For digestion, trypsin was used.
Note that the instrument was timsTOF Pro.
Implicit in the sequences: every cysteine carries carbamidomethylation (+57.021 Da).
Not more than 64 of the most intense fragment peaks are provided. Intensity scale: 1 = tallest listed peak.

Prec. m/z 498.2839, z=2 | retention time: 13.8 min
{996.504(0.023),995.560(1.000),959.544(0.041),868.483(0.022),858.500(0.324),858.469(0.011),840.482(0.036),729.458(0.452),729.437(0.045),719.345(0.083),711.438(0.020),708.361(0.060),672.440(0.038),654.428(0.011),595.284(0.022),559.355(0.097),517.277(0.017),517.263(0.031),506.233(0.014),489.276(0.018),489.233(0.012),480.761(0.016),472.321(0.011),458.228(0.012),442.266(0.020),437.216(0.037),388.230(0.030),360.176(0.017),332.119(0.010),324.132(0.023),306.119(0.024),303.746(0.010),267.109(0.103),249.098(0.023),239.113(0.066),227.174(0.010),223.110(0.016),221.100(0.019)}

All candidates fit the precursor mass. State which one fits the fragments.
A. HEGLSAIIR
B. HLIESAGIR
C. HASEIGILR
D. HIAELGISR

A fits best.

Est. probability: 99%
Assigned peaks: internal II (227.174), a2 (239.113), b2-H2O (249.098), b2 (267.109), b3-H2O (306.119), b3 (324.132), b4 (437.216), y4 (472.321), prec-H2O++ (489.276), b5-H2O (506.233), y5 (559.355), b6 (595.284), y6-H2O (654.428), y6 (672.440), b7 (708.361), y7-H2O (711.438), y7 (729.458), y8-H2O (840.482), y8 (858.500), prec (995.560)